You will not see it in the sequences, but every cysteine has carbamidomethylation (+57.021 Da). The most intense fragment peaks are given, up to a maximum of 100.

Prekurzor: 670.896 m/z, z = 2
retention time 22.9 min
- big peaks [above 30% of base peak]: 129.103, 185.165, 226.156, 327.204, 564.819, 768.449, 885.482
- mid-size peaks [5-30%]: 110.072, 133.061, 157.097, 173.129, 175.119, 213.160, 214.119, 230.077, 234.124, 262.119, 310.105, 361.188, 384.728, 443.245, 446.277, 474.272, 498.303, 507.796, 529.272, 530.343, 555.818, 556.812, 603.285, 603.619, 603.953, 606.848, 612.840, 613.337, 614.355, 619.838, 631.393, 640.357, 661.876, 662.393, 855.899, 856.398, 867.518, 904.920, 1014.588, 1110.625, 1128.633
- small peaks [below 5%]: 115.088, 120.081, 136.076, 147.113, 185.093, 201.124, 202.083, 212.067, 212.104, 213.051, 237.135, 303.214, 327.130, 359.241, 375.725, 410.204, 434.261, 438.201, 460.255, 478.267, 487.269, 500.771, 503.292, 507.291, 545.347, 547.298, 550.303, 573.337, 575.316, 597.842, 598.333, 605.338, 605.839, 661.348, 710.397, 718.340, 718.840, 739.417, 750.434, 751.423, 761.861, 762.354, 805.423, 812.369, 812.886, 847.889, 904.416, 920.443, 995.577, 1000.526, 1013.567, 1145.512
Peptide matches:
- IVNFVHTNLRK | secure
Theoretical neutral mass: 1339.7725 Da
Intensity explained: 51%
Cleavages seen: 9 of 10
Source protein: Large ribosomal subunit protein uL4 (RPL4, P36578)
Residues: 36-46
Protein's organism: Homo sapiens
Fragment assignments: {"147.113": "y1", "303.214": "y2", "530.343": "y4", "631.393": "y5", "768.449": "y6", "384.728": "y6^2+", "867.518": "y7", "434.261": "y7^2+", "1014.588": "y8", "507.796": "y8^2+", "1128.633": "y9", "564.819": "y9^2+", "614.355": "y10^2+", "213.160": "b2", "327.204": "b3", "474.272": "b4", "573.337": "b5", "710.397": "b6", "597.842": "b10^2+", "129.103": "y1-H2O", "750.434": "y6-H2O", "751.423": "y6-NH3", "375.725": "y6-H2O^2+", "1110.625": "y9-H2O", "555.818": "y9-H2O^2+", "605.839": "y10-NH3^2+", "185.165": "a2", "446.277": "a4", "545.347": "a5", "214.119": "internal VN", "234.124": "internal NF-CO", "237.135": "internal VH", "262.119": "internal NF", "361.188": "internal VNF", "460.255": "internal VNFV", "110.072": "imm(H)", "120.081": "imm(F)"}

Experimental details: Material from Homo sapiens was analysed. The study maps the p130Cas interactome in human umbilical vein endothelial cells and how it changes over time after VEGF stimulation. Cells overexpressing wild-type p130Cas or a non-phosphorylatable 15F mutant were stimulated with VEGF for 0, 10, 30 or 60 min, and p130Cas immunoprecipitates were analysed by label-free LC-MS/MS. Isotype-matched IgG control immunoprecipitates served as background controls, with three biological replicates each in technical duplicate. Experimental condition: strain: HUVEC; material: endothelial cell lysate immunoprecipitate; treatment: untreated; time: 0 min; extract: control IP (mouse IgG); method: nanoLC-MS/MS Q Exactive, label-free DDA. Fragmented using HCD.